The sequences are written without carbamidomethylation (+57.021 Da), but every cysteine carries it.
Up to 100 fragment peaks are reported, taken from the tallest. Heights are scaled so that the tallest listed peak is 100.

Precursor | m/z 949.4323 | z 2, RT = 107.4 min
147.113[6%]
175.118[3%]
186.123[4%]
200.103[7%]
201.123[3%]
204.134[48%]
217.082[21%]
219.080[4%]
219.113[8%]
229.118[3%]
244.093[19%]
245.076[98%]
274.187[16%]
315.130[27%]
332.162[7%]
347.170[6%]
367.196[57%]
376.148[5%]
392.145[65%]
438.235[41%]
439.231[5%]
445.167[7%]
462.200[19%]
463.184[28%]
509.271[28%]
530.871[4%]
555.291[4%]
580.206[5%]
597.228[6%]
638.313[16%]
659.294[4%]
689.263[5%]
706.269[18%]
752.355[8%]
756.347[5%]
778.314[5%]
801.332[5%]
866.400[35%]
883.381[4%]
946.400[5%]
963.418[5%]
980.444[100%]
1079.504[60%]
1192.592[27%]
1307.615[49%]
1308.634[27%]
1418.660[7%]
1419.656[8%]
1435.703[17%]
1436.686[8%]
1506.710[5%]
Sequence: DEFAQDLVNNNEAAYGK (0.99)
PTMs: none
Chemical formula: C81H120N22O31
Monoisotopic mass: 1896.8490 Da
Mass error: +0.6 ppm
Cleavages seen: 15 of 16
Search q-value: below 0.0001
Source protein: Aspartate--tRNA(Asp/Asn) ligase (aspS, Q6MI59)
Observed mass: 1896.850 Da
Interpreted peaks:
147.113 y1
186.123 y2-H2O
200.103 int AQ
201.123 int DL-CO
204.134 y2
217.082 a2
219.113 int FA
229.118 int DL
244.093 int QD
245.076 b2
315.130 int AQD
347.170 int FAQ
367.196 y3
392.145 b3
438.235 y4
445.167 b4-H2O
462.200 int FAQD
463.184 b4
509.271 y5
638.313 y6
706.269 b6
752.355 y7
801.332 b7-H2O
866.400 y8
963.418 y9-NH3
980.444 y9
1079.504 y10
1192.592 y11
1307.615 y12
1418.660 y13-NH3
1419.656 y13-NH3 iso1
1506.710 y14

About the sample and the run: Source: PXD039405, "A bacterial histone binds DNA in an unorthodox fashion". Experimental condition: organism: Bdellovibrio bacteriovorus; material: cells; extract: whole cell extract; method: Q Exactive, HCD, 120 min gradient. Digestion enzyme: trypsin. MS2 fragmentation method: HCD.